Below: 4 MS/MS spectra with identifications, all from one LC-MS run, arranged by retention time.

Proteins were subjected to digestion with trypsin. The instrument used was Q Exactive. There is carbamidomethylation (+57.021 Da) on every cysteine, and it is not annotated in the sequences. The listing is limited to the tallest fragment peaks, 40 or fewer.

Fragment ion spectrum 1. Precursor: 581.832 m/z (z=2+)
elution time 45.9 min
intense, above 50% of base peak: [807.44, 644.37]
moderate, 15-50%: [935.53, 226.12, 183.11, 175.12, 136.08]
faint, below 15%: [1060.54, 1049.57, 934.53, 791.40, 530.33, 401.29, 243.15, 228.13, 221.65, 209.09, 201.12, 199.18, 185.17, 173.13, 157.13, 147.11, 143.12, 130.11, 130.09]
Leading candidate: INKYNQ(+0.98)LLR, probability 95%
Peak annotations: imm(Y) 136.08 | y1 175.12 | b2 228.13 | int. NK 243.15 | y3 401.29 | y4 530.33 | y5 644.37 | y6 807.44 | y7 935.53 | y8 1049.57

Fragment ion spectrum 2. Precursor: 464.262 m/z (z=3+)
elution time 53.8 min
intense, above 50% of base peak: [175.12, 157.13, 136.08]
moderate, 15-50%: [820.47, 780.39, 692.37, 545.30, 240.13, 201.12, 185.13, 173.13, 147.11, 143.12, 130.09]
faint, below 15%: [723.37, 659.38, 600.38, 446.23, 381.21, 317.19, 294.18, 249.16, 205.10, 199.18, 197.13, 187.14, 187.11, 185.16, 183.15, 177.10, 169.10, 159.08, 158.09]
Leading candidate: AIVSAEKFVQ(+0.98)AAR, probability 99%
Peak annotations: a2 157.13 | y1-NH3 158.09 | int. SA 159.08 | int. VS-H2O 169.10 | y1 175.12 | b2 185.13 | int. VS 187.11 | y3 317.19 | y4 446.23 | y5 545.30 | y6 692.37 | y7 820.47

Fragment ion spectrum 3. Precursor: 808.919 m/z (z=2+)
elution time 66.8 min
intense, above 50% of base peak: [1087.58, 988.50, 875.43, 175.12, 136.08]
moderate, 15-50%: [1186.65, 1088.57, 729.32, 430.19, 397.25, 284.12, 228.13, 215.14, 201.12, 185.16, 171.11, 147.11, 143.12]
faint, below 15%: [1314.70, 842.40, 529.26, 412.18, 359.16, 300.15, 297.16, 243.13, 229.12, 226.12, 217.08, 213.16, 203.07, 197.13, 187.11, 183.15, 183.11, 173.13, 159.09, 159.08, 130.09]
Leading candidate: DSVGAVVLGEYEHIK as its M+1 isotope, probability 99%
Peak annotations: y1-NH3 130.09 | imm(Y) 136.08 | int. AV-CO 143.12 | y1 147.11 | int. AV 171.11 | int. VL-CO 185.16 | int. SV 187.11 | b2 203.07 | int. VL 213.16 | int. VGA 228.13 | b3-H2O 284.12 | int. LGE 300.15 | b4 359.16 | y3 397.25 | b5-H2O 412.18 | b5 430.19 | b6 529.26 | y7 875.43 | y8 988.50 | y9 1087.58 | y10 1186.65 | y12 1314.70

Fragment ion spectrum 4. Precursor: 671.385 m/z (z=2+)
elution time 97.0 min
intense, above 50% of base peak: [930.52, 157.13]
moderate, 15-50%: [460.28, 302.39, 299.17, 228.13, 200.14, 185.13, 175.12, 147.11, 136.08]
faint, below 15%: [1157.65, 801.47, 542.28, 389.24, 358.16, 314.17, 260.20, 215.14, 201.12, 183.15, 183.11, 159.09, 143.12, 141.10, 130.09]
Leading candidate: ALNIEN(+0.98)IIAEIK, probability 95%
Peak annotations: y1-NH3 130.09 | y1 147.11 | a2 157.13 | b2 185.13 | int. LN-CO 200.14 | int. LN 228.13 | y2 260.20 | b3 299.17 | int. IAE 314.17 | int. IEN(+0.98) 358.16 | y3 389.24 | y4 460.28 | y7 801.47 | y8 930.52 | y10 1157.65